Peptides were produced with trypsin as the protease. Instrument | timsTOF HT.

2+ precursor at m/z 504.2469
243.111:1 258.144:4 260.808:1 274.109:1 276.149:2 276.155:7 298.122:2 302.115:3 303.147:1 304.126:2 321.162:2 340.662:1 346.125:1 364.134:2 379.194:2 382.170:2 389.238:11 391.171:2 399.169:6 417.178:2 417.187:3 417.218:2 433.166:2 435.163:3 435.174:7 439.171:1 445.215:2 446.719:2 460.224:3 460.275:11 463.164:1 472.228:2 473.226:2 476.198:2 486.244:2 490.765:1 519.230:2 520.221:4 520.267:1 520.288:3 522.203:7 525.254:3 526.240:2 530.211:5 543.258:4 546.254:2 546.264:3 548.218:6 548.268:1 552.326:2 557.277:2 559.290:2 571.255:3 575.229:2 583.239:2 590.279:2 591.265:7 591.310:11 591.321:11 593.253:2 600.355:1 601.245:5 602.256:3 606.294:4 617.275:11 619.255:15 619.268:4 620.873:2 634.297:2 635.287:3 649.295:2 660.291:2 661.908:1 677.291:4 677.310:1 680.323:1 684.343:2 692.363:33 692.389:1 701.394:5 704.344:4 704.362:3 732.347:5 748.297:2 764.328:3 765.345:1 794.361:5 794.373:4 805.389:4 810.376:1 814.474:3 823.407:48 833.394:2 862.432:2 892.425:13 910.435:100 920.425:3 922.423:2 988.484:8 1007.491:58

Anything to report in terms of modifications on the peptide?
No, nothing to report.

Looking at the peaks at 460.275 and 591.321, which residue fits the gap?
Observed difference: 131.046. Matching residue: methionine (M). Residue mass: 131.040.

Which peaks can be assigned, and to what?
258.14 = y2-H2O; 276.16 = y2; 298.12 = b3-H2O; 346.13 = int. MTM-H2O; 364.13 = int. MTM; 389.24 = y3; 399.17 = b4-H2O; 417.18 = b4; 417.22 = int. TMAL; 435.17 = int. MTMA; 446.72 = y8-H2O(2+); 460.28 = y4; 520.22 = a5; 530.21 = b5-H2O; 548.22 = b5; 591.27 = a6; 591.32 = y5; 601.25 = b6-H2O; 619.26 = b6; 692.36 = y6; 704.34 = a7; 732.35 = b7; 805.39 = y7-H2O; 823.41 = y7; 892.43 = y8-H2O; 910.44 = y8; 1007.49 = parent

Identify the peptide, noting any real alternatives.
1. PSMTMALEK - secure, 99%

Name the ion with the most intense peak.
The ion at m/z 910.435 is y8, corresponding to the last 8 residues (SMTMALEK), charge 1+.